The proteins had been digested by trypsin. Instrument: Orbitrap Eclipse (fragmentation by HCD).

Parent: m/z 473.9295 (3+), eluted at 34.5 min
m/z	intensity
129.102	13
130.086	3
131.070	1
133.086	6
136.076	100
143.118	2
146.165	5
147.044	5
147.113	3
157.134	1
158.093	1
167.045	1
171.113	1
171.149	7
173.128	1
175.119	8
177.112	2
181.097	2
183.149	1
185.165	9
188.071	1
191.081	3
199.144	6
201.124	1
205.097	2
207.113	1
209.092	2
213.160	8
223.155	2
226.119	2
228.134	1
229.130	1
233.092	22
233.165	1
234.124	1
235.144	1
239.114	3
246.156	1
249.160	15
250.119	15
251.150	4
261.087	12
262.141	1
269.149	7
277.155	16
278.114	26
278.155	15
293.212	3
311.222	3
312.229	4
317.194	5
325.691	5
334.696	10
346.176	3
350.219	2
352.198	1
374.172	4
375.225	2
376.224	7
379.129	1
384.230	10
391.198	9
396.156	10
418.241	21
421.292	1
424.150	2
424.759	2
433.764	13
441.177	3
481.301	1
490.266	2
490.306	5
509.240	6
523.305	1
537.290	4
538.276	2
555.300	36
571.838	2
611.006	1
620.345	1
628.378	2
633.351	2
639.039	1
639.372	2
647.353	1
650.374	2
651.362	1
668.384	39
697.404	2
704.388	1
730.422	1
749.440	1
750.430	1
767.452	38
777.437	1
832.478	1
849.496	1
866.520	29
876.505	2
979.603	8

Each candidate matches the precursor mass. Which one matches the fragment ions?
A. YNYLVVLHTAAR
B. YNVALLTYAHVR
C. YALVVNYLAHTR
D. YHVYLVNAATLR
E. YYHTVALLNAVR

The answer is A, YNYLVVLHTAAR.

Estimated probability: 99%
Fragment annotation: 175.119 -> y1; 246.156 -> y2; 317.194 -> y3; 418.241 -> y4; 555.300 -> y5; 278.155 -> y5++; 668.384 -> y6; 334.696 -> y6++; 767.452 -> y7; 384.230 -> y7++; 866.520 -> y8; 433.764 -> y8++; 979.603 -> y9; 490.306 -> y9++; 571.838 -> y10++; 278.114 -> b2; 441.177 -> b3; 158.093 -> y1-NH3; 229.130 -> y2-NH3; 537.290 -> y5-H2O; 538.276 -> y5-NH3; 269.149 -> y5-H2O++; 650.374 -> y6-H2O; 651.362 -> y6-NH3; 325.691 -> y6-H2O++; 749.440 -> y7-H2O; 750.430 -> y7-NH3; 375.225 -> y7-H2O++; 849.496 -> y8-NH3; 424.759 -> y8-H2O++; 481.301 -> y9-H2O++; 620.345 -> y11-NH3++; 261.087 -> b2-NH3; 424.150 -> b3-NH3; 250.119 -> a2; 171.149 -> internal VV-CO; 185.165 -> internal LV-CO; 199.144 -> internal VV; 213.160 -> internal LV; 223.155 -> internal LH-CO; 239.114 -> internal HT; 249.160 -> internal YL-CO; 251.150 -> internal LH; 277.155 -> internal YL; 312.229 -> internal LVV; 350.219 -> internal VLH; 352.198 -> internal LHT; 376.224 -> internal YLV; 391.198 -> internal NYL; 490.266 -> internal NYLV; 136.076 -> imm Y